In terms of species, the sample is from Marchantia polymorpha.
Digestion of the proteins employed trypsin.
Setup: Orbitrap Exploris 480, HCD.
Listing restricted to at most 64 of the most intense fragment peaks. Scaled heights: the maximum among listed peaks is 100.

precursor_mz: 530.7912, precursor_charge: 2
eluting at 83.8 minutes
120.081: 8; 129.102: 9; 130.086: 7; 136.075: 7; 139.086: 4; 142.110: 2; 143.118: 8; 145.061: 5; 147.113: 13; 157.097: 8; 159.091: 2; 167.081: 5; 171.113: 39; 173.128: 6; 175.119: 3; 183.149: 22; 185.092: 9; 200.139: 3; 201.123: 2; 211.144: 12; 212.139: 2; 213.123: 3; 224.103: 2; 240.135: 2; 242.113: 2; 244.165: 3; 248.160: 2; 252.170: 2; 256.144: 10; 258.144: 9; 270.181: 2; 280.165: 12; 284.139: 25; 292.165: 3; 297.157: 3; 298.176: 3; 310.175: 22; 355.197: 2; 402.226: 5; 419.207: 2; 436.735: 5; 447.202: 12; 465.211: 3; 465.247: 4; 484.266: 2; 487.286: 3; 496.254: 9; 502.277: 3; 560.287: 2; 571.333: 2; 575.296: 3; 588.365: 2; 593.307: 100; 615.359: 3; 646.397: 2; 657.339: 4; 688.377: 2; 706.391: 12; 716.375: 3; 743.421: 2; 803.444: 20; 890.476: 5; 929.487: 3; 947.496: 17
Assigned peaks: 147.11 y1 +K, 310.18 y2 +Y, 496.25 y3 +W, 593.31 y4 +P, 297.16 y4²⁺, 706.39 y5 +L, 803.44 y6 +P, 402.23 y6²⁺, 890.48 y7 +S, 947.50 y8 +G, 171.11 b2 +LG, 258.14 b3 +S, 355.20 b4 +P, 129.10 y1-H2O, 130.09 y1-NH3, 292.17 y2-H2O, 575.30 y4-H2O, 436.74 y7-H2O²⁺, 929.49 y8-H2O, 465.25 y8-H2O²⁺, 240.14 b3-H2O, 143.12 a2, 145.06 int. GS, 157.10 int. SP-CO, 167.08 int. SP-H2O, 183.15 int. PL-CO, 185.09 int. SP, 211.14 int. PL, 224.10 int. GSP-H2O, 242.11 int. GSP, 256.14 int. PW-CO, 280.17 int. SPL-H2O, 284.14 int. PW, 298.18 int. SPL, 447.20 int. PWY, 560.29 int. LPWY, 657.34 int. PLPWY, 136.08 Y immonium, 159.09 W immonium
Candidate: LGSPLPWYK (prob. 0.99)
Calculated mass: 1059.5753 Da
Error: -7.0 ppm
Explained intensity: 86%
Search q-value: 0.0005